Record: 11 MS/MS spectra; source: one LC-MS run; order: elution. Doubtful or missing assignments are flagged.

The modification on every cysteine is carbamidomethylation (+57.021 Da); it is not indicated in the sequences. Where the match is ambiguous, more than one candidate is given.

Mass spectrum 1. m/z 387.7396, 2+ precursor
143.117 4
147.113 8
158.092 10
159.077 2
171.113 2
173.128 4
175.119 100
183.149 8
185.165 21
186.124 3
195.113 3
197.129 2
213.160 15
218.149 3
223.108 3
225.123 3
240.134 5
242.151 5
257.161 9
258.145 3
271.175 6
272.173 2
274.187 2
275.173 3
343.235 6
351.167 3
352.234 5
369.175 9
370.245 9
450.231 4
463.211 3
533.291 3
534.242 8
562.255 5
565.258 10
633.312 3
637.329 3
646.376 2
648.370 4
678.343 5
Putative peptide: unidentified
Neutral mass: 773.465 Da

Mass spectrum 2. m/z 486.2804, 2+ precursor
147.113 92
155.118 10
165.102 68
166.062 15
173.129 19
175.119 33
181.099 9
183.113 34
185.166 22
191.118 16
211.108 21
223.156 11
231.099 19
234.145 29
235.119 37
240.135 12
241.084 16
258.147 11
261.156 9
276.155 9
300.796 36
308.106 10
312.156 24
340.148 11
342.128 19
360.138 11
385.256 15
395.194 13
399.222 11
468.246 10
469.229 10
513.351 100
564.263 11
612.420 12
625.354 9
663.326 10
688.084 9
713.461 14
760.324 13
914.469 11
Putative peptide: EETVPLRK
Chance of being right: 75%
Close rivals: none
Neutral mass: 970.546 Da
Identified fragments: 147.113 [y1 +K], 513.351 [y4 +PLR], 612.420 [y5 +V], 713.461 [y6 +T], 360.138 [b3 +EET], 241.084 [b2-H2O], 342.128 [b3-H2O], 231.099 [a2]

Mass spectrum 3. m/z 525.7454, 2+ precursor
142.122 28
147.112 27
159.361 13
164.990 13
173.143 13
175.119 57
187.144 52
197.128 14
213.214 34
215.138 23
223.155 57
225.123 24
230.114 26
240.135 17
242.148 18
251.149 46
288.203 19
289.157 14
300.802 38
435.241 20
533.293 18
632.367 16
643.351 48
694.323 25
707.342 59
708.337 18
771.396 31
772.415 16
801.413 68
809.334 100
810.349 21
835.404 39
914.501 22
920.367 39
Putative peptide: LQDEFENR
Chance of being right: 70%
Close rivals: none
Neutral mass: 1049.476 Da
Identified fragments: 175.119 [y1 +R], 289.157 [y2 +N], 694.323 [y5 +EFE], 809.334 [y6 +D], 242.148 [b2 +LQ], 920.367 [y7-NH3], 225.123 [b2-NH3]

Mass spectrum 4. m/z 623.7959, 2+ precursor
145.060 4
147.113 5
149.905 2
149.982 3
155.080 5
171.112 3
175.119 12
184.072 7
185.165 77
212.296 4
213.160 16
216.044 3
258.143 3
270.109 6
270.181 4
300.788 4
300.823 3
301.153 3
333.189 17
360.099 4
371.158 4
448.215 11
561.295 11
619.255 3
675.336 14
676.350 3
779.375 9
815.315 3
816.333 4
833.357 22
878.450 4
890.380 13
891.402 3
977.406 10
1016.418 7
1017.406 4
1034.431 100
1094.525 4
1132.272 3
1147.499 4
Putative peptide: unknown
Neutral mass: 1245.577 Da

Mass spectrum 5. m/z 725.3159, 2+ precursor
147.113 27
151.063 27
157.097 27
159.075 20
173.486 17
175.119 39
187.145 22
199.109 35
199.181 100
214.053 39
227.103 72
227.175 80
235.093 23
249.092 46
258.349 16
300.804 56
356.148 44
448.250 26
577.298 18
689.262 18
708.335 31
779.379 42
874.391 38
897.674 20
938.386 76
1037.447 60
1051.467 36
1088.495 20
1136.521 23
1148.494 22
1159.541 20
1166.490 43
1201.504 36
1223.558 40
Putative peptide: DAPEEEAMESSVR
Chance of being right: 95%
Close rivals: none
Precursor mass error: +5.7 ppm
Matched intensity: 27%
Bond coverage: 7 of 12
Taxon: Rattus norvegicus
Neutral mass: 1448.617 Da
Identified fragments: 175.119 [y1 +R], 448.250 [y4 +SSV], 577.298 [y5 +E], 708.335 [y6 +M], 779.379 [y7 +A], 1037.447 [y9 +EE], 1166.490 [y10 +E], 1148.494 [y10-H2O], 159.075 [a2], 356.148 [int. PEE]

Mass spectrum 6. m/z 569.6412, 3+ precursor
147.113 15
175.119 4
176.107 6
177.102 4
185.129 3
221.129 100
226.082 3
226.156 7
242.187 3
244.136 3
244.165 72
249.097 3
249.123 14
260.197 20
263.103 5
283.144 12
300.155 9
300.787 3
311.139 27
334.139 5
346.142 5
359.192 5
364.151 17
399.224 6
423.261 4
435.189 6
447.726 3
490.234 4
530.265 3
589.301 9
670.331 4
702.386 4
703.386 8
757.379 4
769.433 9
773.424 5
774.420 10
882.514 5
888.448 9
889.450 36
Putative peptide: none found
Neutral mass: 1705.902 Da
A peptide near this m/z would explain some peaks: TFDAIVMDPK (2+), giving 147.113 [y1], 244.165 [y2], 249.123 [b2], 359.192 [y3], 364.151 [b3], 435.189 [b4], 490.234 [y4], 589.301 [y5], 702.386 [y6], 773.424 [y7], 888.448 [y8]

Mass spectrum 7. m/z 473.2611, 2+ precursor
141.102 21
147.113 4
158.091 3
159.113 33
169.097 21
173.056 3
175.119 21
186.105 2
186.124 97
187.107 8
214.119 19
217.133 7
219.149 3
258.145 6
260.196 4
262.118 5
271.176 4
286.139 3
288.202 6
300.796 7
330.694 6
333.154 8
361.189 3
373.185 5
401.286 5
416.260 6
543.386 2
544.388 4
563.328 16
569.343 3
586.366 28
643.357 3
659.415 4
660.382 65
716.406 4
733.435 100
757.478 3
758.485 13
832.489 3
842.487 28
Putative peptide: unidentified
Neutral mass: 944.508 Da

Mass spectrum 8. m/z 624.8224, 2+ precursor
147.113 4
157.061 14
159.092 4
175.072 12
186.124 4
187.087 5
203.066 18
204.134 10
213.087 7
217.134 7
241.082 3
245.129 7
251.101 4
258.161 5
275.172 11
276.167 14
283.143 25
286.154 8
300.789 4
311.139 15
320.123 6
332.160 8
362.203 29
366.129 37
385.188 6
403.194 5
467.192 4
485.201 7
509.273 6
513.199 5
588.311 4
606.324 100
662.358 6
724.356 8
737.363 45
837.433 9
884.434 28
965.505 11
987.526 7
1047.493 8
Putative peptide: unassigned
Neutral mass: 1247.630 Da
A peptide near this m/z would explain some peaks: SDYFMPFSAGK (2+), giving 147.113 [y1], 203.066 [b2], 204.134 [y2], 275.172 [y3], 362.203 [y4], 366.129 [b3], 509.273 [y5], 513.199 [b4], 606.324 [y6], 737.363 [y7], 884.434 [y8], 1047.493 [y9]

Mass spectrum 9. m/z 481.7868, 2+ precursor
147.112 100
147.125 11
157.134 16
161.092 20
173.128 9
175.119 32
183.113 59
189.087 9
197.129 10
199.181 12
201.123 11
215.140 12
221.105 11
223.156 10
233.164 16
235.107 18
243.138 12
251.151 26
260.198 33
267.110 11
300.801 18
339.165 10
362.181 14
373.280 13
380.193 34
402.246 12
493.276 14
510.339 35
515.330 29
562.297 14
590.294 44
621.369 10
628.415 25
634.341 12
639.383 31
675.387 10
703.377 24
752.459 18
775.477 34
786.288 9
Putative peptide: (-17.03)-QVLEHLLK
Chance of being right: 95%
Close rivals: none
Precursor mass error: -0.6 ppm
Matched intensity: 58%
Bond coverage: 6 of 7
Taxon: Rattus norvegicus
Neutral mass: 961.559 Da
Identified fragments: 147.112 [y1 +K], 260.198 [y2 +L], 373.280 [y3 +L], 510.339 [y4 +H], 639.383 [y5 +E], 752.459 [y6 +L], 590.294 [b5], 703.377 [b6 +L], 621.369 [y5-H2O], 183.113 [a2], 562.297 [a5], 223.156 [int. HL-CO], 251.151 [int. HL], 267.110 [int. EH], 362.181 [int. LEH-H2O], 380.193 [int. LEH], 493.276 [int. LEHL]
Probably mixed in: TSFLLNLR (2+), giving 175.119 [y1], 189.087 [b2], 402.246 [y3], 515.330 [y4], 628.415 [y5], 775.477 [y6]

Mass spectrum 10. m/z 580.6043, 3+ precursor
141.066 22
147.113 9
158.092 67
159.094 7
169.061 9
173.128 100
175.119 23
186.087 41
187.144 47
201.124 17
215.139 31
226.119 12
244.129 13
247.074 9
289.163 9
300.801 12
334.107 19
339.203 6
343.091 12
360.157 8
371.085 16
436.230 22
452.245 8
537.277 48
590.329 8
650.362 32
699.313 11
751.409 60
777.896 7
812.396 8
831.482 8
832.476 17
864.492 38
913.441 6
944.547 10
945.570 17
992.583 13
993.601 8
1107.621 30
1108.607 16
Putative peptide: none found
Neutral mass: 1738.791 Da

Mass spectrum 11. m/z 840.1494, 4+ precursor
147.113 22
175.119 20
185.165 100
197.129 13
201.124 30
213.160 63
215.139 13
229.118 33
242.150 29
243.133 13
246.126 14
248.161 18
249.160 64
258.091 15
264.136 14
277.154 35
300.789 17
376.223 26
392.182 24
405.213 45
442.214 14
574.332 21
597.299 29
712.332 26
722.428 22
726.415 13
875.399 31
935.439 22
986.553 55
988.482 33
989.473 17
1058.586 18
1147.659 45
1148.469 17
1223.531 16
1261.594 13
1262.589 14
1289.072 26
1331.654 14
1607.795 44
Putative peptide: unassigned
Neutral mass: 3356.568 Da

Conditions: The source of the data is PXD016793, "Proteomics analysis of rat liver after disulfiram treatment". The sample originates from Rattus norvegicus. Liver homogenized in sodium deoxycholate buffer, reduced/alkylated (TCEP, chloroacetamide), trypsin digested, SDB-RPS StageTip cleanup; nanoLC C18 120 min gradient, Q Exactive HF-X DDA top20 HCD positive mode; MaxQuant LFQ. The proteins underwent trypsin digestion. Ions fragmented via HCD.